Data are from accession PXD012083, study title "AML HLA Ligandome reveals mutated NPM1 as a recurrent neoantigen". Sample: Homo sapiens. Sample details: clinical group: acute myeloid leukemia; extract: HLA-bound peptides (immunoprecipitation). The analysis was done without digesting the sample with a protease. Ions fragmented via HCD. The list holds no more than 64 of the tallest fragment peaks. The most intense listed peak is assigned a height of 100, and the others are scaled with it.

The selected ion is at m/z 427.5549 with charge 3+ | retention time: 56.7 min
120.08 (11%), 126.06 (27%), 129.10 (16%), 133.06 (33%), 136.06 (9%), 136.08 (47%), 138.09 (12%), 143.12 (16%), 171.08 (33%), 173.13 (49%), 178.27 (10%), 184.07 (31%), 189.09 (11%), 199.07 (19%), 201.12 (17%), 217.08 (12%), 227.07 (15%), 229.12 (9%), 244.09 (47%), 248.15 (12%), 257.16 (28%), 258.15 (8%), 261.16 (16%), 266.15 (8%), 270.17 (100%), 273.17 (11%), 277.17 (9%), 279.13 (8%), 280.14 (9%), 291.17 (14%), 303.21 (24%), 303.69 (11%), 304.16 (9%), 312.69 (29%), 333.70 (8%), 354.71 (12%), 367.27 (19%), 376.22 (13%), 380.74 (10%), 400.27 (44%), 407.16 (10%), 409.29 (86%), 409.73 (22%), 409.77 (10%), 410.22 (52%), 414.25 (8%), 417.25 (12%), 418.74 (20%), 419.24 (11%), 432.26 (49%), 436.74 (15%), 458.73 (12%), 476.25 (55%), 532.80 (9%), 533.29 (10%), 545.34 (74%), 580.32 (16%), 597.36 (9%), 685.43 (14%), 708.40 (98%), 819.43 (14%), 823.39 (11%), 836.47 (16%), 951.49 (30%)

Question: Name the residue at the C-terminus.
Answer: That is lysine (K).

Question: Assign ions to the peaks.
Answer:
y2 +RK: 303.21
y3 +E: 432.26
y4 +I: 545.34
y4(2+): 273.17
y5 +Y: 708.40
y5(2+): 354.71
y6 +Q: 836.47
y6(2+): 418.74
y7 +D: 951.49
y7(2+): 476.25
y8(2+) +I: 532.80
b2 +ES: 217.08
y1-H2O: 129.10
y3-H2O: 414.25
y6-NH3: 819.43
y6-H2O(2+): 409.73
y6-NH3(2+): 410.22
b2-H2O: 199.07
a2: 189.09
internal DQY: 407.16
Y immonium: 136.08

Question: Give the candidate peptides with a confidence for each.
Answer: ESIDQYIERK
Estimated probability: 99%
Could also be: none

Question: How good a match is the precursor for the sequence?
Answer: Calculated m/z 427.5542 implies an error of +1.6 ppm.

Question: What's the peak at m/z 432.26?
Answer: m/z 432.26 is labelled y3, which refers to the last 3 residues (ERK), charge 1+.

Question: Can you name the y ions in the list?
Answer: y2, y3, y4, y5, y6, y7 and y8.

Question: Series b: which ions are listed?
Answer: b2.